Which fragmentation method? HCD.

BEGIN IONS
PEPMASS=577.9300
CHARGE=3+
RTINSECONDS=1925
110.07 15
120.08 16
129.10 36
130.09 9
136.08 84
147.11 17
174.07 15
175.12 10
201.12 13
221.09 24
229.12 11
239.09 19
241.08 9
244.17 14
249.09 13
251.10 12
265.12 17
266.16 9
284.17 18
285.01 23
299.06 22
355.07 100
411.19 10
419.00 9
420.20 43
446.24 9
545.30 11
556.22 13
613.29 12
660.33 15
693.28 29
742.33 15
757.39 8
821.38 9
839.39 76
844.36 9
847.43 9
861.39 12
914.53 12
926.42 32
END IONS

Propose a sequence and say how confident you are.
YGVEEDLSPEEAEHK, probability 99%

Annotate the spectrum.
y1 147.11 | y2 284.17 | y5 613.29 | y6 742.33 | y7 839.39 | y7++ 420.20 | y8 926.42 | b2 221.09 | b6 693.28 | y1-H2O 129.10 | y1-NH3 130.09 | y2-H2O 266.16 | y7-H2O 821.38 | y7-H2O++ 411.19 | int(LS) 201.12 | int(VE) 229.12 | immonium H 110.07 | immonium Y 136.08

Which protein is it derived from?
Proline dehydrogenase 1, mitochondrial (PRODH, O43272), residues 144 to 158.